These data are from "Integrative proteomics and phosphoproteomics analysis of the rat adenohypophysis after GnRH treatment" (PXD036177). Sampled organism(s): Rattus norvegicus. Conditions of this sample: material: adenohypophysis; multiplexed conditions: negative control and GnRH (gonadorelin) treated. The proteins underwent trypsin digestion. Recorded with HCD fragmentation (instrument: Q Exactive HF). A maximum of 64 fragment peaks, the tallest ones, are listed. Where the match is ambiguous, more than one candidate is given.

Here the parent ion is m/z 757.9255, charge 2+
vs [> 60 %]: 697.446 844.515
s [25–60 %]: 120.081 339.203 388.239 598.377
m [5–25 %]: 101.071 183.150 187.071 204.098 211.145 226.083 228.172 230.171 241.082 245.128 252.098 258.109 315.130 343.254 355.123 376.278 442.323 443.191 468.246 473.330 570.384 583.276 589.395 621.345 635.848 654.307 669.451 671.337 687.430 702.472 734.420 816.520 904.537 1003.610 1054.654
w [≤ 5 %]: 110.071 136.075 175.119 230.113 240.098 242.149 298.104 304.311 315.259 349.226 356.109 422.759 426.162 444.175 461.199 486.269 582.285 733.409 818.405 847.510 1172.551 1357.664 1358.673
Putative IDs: {"[TMT6plex]-GTPLVFPLQENA": "firm"}
Calculated monoisotopic mass: 1513.8343 Da | Precursor mass error: +1.4 ppm | Intensity explained: 73% | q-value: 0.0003 | Species: Rattus norvegicus | Neutral mass: 1513.836 Da | Order not fixed by the main ion series: G1-T2, P3-L4, P7-L8, Q9-E10, N11-A12
Peak assignments: 101.071 immonium Q | 120.081 immonium F | 183.150 int(PL-CO) | 187.071 y2-NH3 | 204.098 y2 | 211.145 int(PL) | 230.113 int(QE-CO) | 230.171 tag ion | 240.098 int(QE-H2O) | 242.149 int(LQ) | 245.128 int(FP) | 258.109 int(QE) | 315.130 y3-H2O | 339.203 int(PLQ) | 388.239 b2 | 443.191 y4-H2O | 444.175 y4-NH3 | 461.199 y4 | 468.246 int(PLQE) | 486.269 int(FPLQ) | 570.384 a4 | 582.285 int(PLQEN) | 598.377 b4 | 654.307 y6-NH3 | 669.451 a5 | 671.337 y6 | 697.446 b5 | 816.520 a6 | 818.405 y7 | 844.515 b6 | 1054.654 b8